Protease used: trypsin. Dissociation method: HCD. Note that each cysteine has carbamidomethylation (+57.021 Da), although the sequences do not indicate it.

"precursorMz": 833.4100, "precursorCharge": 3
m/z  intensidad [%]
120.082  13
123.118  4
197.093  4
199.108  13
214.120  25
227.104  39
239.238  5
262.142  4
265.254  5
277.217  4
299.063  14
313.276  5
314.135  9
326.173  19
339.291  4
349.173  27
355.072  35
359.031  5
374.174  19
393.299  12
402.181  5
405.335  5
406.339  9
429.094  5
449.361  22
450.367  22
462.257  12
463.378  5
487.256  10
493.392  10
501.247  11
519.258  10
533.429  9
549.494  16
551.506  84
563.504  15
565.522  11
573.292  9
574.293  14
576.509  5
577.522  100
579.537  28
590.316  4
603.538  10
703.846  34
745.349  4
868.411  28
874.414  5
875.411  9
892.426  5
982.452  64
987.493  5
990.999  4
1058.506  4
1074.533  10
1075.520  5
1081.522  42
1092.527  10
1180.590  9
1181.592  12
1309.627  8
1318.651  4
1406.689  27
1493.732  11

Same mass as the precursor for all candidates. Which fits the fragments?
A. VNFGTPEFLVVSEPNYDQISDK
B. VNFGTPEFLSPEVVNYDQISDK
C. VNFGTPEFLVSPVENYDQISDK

Candidate B. Looking at matched b and y ions, we get 11 for A, 18 for B and 11 for C.

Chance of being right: 99%
Explained peaks: 262.14 [y2]; 349.17 [y3]; 462.26 [y4]; 590.32 [y5]; 868.41 [y7]; 982.45 [y8]; 1081.52 [y9]; 1180.59 [y10]; 1309.63 [y11]; 1406.69 [y12]; 703.85 [y12++]; 1493.73 [y13]; 214.12 [b2]; 519.26 [b5]; 745.35 [b7]; 892.43 [b8]; 1092.53 [b10]; 1318.65 [b12]; 573.29 [y5-NH3]; 197.09 [b2-NH3]; 501.25 [b5-H2O]; 874.41 [b8-H2O]; 987.49 [b9-H2O]; 1074.53 [b10-H2O]; 1075.52 [b10-NH3]; 314.14 [int(SPE)]; 326.17 [int(PEV)]; 374.17 [int(PEF)]; 487.26 [int(PEFL)]; 574.29 [int(PEFLS)]; 120.08 [immonium F]; 1181.59 [y10 iso1]